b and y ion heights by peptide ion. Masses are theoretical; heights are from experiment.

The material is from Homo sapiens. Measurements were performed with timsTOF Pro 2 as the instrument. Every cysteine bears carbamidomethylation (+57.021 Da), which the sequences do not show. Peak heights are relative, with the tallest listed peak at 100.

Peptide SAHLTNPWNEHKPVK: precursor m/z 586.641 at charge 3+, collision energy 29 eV
296.135 32 b3,
409.219 12 b4,
454.225 86 b8²⁺,
471.329 49 y4,
510.267 64 b5,
567.806 100 y9²⁺,
608.388 15 y5,
624.310 6 b6,
675.352 78 y11²⁺,
721.363 44 b7,
731.894 48 y12²⁺,
737.430 77 y6,
756.871 83 b13²⁺,
806.405 60 b14²⁺,
851.473 66 y7,
907.442 25 b8,
1037.553 62 y8,
1134.605 50 y9

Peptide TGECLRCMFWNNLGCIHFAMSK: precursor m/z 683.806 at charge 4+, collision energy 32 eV
234.145 59 y2,
436.222 75 y4,
448.150 79 b4,
525.747 56 y9²⁺,
578.241 73 b9²⁺,
582.289 75 y10²⁺,
583.291 41 y5,
639.310 25 y11²⁺,
671.280 42 b10²⁺,
696.332 44 y12²⁺,
720.350 28 y6,
728.302 52 b11²⁺,
785.323 55 b12²⁺,
789.371 50 y13²⁺,
833.434 100 y7,
862.905 60 y14²⁺,
877.365 44 b7,
993.464 41 y8,
1008.406 56 b8,
1008.441 21 y16²⁺,
1050.486 48 y9,
1155.474 5 b9,
1163.570 49 y10,
1277.613 43 y11

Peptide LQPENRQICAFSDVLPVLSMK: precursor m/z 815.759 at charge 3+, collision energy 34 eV
242.150 48 b2,
365.185 24 y3,
369.698 45 b6²⁺,
394.241 34 y7²⁺,
468.245 21 b4,
478.269 39 y4,
490.270 80 b8²⁺,
570.285 42 b9²⁺,
577.338 23 y5,
605.804 43 b10²⁺,
618.339 35 y11²⁺,
674.391 65 y6,
679.338 36 b11²⁺,
722.854 43 b12²⁺,
733.873 37 y13²⁺,
738.389 20 b6,
780.367 39 b13²⁺,
787.475 30 y7,
829.901 25 b14²⁺,
866.448 19 b7,
886.443 17 b15²⁺,
886.543 22 y8,
979.532 22 b8,
984.504 40 b17²⁺,
1001.570 25 y9,
1084.562 47 b19²⁺,
1088.602 34 y10,
1102.564 100 y19²⁺,
1166.593 29 y20²⁺,
1235.670 22 y11,
1306.708 24 y12,
1579.822 24 y14

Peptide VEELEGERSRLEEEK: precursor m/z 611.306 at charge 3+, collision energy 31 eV
229.118 9 b2,
276.155 87 y2,
358.161 40 b3,
523.783 51 y8²⁺,
616.815 92 y10²⁺,
647.325 40 y5,
681.336 52 y11²⁺,
714.360 42 b12²⁺,
737.878 65 y12²⁺,
778.881 77 b13²⁺,
802.400 100 y13²⁺,
803.426 54 y6,
843.402 33 b14²⁺,
866.921 63 y14²⁺

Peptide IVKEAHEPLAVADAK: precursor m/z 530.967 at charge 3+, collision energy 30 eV
218.150 23 y2,
333.177 27 y3,
339.700 34 b6²⁺,
392.732 13 y8²⁺,
404.214 70 y4,
404.222 100 b7²⁺,
452.748 30 b8²⁺,
470.297 26 b4,
503.282 59 y5,
509.290 40 b9²⁺,
525.783 35 y10²⁺,
541.334 25 b5,
544.809 30 b10²⁺,
561.301 34 y11²⁺,
574.320 49 y6,
594.343 19 b11²⁺,
625.822 27 y12²⁺,
678.393 57 b6,
687.375 26 b13²⁺,
687.404 27 y7,
689.870 78 y13²⁺,
722.893 33 b14²⁺,
739.404 83 y14²⁺,
784.456 72 y8,
807.436 57 b7,
904.489 20 b8,
913.499 22 y9,
1017.573 23 b9,
1050.558 26 y10,
1088.610 10 b10,
1121.595 8 y11,
1187.678 16 b11,
1250.638 26 y12